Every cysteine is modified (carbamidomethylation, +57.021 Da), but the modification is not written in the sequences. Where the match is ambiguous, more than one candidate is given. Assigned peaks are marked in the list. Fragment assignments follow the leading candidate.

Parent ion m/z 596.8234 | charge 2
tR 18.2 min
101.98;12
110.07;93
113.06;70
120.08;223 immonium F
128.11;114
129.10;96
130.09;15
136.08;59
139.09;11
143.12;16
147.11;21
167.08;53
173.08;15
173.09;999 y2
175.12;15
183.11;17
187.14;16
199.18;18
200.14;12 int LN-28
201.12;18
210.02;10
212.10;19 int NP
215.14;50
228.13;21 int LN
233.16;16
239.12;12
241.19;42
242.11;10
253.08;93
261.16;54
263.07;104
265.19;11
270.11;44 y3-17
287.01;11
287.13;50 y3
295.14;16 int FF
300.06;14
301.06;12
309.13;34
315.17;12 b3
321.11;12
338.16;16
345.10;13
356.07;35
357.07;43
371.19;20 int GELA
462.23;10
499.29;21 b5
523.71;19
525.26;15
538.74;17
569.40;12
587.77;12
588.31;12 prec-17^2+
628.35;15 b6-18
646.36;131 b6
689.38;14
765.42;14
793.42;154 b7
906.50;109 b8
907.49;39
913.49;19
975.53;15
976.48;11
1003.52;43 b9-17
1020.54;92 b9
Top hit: KGELAFFLNPG (0.99)
Calculated monoisotopic mass: 1191.6288 Da | Precursor mass error: +2.9 ppm | Matched intensity: 58% | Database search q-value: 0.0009 | From protein: Major vault protein alpha (mvpA, P34118) | Location: 303-313 | Protein's organism: Dictyostelium discoideum | Measured neutral mass: 1191.632 Da | Specificity: one end was not made by the enzyme | Stretches of unproven order: K1-E3, L4-A5, P10-G11

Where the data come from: Organisms in this study: Dictyostelium discoideum and Salmonella enterica subsp. enterica serovar Typhimurium str. 14028S. The study asks how the Salmonella Typhimurium effectors SopB and SifA remodel the Salmonella-containing vacuole in the amoeba Dictyostelium discoideum. Fractions enriched in the vacuoles were isolated from amoebae infected with wild-type, sopB or sifA bacteria and analysed by gel-fractionated shotgun proteomics. Conditions of this sample: fraction: gel slice 3. The digest was prepared with trypsin. Spectra from Q Exactive, fragmentation method HCD.